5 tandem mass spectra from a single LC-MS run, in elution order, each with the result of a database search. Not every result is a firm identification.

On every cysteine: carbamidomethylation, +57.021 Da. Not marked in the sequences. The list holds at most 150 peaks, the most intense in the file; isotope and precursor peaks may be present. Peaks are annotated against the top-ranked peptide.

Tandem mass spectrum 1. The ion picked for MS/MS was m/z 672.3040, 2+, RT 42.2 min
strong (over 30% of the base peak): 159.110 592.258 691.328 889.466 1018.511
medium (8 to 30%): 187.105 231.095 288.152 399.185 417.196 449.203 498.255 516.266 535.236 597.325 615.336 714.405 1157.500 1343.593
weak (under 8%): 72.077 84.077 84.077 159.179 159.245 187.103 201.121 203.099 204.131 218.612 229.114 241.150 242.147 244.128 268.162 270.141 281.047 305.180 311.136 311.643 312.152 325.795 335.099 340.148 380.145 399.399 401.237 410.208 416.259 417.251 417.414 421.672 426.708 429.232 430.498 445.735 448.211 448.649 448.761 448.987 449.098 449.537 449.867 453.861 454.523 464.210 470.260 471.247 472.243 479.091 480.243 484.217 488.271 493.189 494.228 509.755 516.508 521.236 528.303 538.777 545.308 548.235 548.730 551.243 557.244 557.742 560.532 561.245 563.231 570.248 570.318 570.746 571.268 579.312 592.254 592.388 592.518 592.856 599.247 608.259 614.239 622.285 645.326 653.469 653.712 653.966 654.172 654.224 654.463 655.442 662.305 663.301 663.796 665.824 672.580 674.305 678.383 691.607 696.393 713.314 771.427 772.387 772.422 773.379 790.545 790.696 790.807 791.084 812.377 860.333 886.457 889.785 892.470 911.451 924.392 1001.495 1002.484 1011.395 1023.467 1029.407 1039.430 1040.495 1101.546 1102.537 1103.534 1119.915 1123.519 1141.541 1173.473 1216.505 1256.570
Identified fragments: y2 = 204.131 | y3 = 305.180 | y9^2+ = 464.210 | y11 = 1157.500 | y12 = 1256.570 | b2 = 187.105 | b3 = 288.152 | b4 = 417.196 | b5 = 516.266 | b6 = 615.336 | b7 = 714.405 | b8 = 771.427 | b9 = 886.457 | b10 = 1039.430 | y11-H2O^2+ = 570.248 | b3-H2O = 270.141 | b4-H2O = 399.185 | b5-H2O = 498.255 | b6-H2O = 597.325 | b7-H2O = 696.393 | a5 = 488.271 | p-H2O^2+ = 663.301 | p = 1343.593 | int(VTEV) = 429.232 | y11-H2O^2+ isotope = 570.746
Putative IDs:
#1 SVTEVVVGDDTGK, carrying a calcium ion in place of two protons (+37.947 Da) at an undetermined site (strong, 90%)
From protein: Single-stranded DNA-binding protein (CPM_0454, A0A1N5T734)

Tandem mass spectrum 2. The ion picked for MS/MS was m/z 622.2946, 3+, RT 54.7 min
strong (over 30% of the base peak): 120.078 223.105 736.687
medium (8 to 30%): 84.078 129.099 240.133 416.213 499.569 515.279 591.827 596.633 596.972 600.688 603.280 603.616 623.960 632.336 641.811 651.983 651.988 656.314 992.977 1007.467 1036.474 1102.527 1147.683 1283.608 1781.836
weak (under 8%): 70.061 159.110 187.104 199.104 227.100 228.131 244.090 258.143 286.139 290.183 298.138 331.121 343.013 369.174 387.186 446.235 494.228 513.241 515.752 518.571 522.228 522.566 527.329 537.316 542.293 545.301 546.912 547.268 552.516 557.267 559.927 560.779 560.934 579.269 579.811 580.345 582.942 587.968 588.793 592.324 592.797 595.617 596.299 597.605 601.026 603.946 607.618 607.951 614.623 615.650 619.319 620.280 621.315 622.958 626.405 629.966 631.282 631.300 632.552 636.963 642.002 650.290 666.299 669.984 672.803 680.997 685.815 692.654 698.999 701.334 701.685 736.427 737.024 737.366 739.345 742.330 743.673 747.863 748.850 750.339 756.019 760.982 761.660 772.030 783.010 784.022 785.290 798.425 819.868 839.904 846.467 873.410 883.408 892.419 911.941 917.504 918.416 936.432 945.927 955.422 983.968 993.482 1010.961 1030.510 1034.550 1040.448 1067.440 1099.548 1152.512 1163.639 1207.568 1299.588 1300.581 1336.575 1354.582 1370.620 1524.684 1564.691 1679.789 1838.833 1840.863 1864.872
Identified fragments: no ion series assigned
Putative IDs: unidentified

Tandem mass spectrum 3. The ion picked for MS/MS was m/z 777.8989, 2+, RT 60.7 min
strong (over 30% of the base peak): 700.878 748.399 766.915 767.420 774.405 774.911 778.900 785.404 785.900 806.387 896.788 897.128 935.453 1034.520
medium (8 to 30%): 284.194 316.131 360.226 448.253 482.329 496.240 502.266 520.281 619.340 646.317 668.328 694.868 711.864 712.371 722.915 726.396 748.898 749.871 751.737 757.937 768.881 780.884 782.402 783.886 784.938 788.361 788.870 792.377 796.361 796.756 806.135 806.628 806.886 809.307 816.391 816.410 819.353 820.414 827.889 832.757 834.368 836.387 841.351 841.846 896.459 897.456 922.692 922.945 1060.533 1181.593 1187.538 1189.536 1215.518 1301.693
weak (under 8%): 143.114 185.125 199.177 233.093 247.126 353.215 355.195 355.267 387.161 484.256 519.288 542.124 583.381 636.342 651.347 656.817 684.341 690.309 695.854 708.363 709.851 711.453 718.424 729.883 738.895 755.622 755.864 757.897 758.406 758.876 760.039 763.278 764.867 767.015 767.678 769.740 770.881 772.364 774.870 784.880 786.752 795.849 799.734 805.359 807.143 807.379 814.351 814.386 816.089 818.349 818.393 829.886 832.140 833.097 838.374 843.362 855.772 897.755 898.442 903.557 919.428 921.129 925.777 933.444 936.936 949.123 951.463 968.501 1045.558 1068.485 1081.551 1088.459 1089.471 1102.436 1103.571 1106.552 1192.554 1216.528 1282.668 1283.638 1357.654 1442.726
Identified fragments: y4 = 448.253 | y5 = 519.288 | y8 = 836.387 | y9 = 935.453 | y10 = 1034.520 | y11 = 1181.593 | b5 = 520.281 | b6 = 619.340 | b7 = 718.424 | b11 = 1106.552 | y8-NH3 = 819.353 | b4-H2O = 355.195 | b5-H2O = 502.266 | p-NH3^2+ = 768.881
Putative IDs:
#1 GITTFVVDSDAPGFK as its M+1 isotope (moderate, 80%)
#2 another sequence or form (very weak, 20%)

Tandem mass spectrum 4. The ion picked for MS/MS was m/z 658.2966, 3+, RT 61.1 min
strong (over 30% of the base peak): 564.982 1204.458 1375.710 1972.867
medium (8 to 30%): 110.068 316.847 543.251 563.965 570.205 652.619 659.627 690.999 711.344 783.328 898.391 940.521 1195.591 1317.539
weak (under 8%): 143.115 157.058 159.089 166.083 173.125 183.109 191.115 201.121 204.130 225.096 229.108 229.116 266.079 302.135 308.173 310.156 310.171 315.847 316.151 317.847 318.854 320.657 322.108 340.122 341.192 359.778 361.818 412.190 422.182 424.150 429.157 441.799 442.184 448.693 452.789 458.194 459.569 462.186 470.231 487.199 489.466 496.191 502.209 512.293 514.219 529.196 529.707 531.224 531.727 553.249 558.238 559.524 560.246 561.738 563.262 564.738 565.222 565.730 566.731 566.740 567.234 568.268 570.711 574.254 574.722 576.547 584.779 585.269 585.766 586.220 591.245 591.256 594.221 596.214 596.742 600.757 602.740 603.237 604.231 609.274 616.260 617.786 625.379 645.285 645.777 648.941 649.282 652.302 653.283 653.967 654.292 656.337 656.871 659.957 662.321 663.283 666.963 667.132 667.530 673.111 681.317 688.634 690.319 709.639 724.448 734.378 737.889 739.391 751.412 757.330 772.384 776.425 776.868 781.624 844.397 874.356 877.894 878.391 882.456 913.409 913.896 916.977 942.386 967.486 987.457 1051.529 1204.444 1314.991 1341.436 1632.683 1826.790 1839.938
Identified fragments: y2 = 204.130 | y3 = 341.192 | y5 = 543.251 | y6 = 656.337 | y15^2+ = 877.894 | y16^2+ = 913.409 | y16^3+ = 609.274 | b8 = 942.386 | b10 = 1204.458 | b11 = 1317.539 | b14 = 1632.683 | b16 = 1826.790 | b16^2+ = 913.896 | y7-H2O = 751.412 | a2 = 191.115 | p-H2O^3+ = 652.302 | p-NH3^3+ = 652.619 | p = 1972.867 | y15^2+ isotope = 878.391
Putative IDs:
#1 FAETNNLNFDLLSDHGK + a potassium ion in place of a proton (+37.956 Da) (site open) (strong, 90%)
From protein: Peroxiredoxin (CPM_0883, A0A1N5UCL2)

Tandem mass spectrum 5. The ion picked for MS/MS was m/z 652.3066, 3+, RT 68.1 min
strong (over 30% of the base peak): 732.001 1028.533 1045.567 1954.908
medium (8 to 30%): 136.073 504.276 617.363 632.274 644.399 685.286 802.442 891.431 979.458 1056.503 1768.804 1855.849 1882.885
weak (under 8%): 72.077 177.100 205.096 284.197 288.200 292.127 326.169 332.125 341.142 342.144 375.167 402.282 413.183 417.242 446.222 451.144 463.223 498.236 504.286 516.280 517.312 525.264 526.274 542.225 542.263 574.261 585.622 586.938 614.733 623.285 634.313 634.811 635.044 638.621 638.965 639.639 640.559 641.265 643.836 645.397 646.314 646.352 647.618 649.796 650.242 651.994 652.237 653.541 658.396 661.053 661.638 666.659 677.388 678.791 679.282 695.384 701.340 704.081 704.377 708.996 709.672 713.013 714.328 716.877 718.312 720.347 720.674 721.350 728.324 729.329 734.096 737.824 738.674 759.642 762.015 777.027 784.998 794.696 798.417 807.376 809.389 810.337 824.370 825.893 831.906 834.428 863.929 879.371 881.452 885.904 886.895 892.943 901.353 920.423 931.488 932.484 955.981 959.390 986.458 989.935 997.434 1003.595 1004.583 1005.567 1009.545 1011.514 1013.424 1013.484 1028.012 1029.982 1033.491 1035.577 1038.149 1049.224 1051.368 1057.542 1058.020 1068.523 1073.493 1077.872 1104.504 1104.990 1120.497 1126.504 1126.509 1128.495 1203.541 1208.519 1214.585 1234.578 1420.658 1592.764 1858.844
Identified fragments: no ion series assigned
Putative IDs: unassigned

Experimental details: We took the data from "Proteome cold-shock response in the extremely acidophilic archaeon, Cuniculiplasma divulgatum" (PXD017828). organism=Cuniculiplasma divulgatum. The enzyme used for digestion was trypsin.